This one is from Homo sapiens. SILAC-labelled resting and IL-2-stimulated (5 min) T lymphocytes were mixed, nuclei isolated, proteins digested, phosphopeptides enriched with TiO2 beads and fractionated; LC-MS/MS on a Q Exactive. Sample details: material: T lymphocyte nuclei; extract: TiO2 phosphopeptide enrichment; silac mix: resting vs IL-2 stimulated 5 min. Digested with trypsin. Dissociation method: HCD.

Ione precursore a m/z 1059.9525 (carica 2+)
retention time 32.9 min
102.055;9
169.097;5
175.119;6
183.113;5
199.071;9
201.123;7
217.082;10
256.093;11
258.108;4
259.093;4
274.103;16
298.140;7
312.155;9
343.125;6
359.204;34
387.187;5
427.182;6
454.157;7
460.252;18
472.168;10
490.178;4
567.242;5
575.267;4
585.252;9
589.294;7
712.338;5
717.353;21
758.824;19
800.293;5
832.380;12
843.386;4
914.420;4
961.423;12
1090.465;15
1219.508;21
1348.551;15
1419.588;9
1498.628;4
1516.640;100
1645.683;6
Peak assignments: 175.119 -> y1 +R, 359.204 -> y3 +PS, 460.252 -> y4 +T, 589.294 -> y5 +E, 717.353 -> y6 +Q, 832.380 -> y7 +D, 961.423 -> y8 +E, 1090.465 -> y9 +E, 1219.508 -> y10 +E, 1348.551 -> y11 +E, 1419.588 -> y12 +A, 1516.640 -> y13 +P, 758.824 -> y13++, 1645.683 -> y14 +Q[Deamidated], 201.123 -> b2 +LS, 387.187 -> b4 +EG, 1498.628 -> y13-H2O, 183.113 -> b2-H2O, 312.155 -> b3-H2O, 585.252 -> b6-H2O, 169.097 -> internal PA, 199.071 -> internal SE-H2O, 217.082 -> internal SE, 256.093 -> internal SEG-H2O, 258.108 -> internal QE, 259.093 -> internal EE, 274.103 -> internal SEG, 298.140 -> internal Q[Deamidated]PA, 427.182 -> internal Q[Deamidated]PAE, 102.055 -> imm E
Possible sequences:
  LSEGSQ[Deamidated]PAEEEEDQETPSR: 0.99
PTMs: deamidation on Q6
Chemical formula: C84H131N23O41
Monoisotopic mass: 2117.8873 Da
Precursor error: +1.5 ppm
Intensity explained: 88%
Bonds covered: 15 of 18
Source protein: Apoptotic chromatin condensation inducer in the nucleus (ACIN1, Q9UKV3)
Protein positions: 239-257
Taxon: Homo sapiens
Neutral mass: 2117.890 Da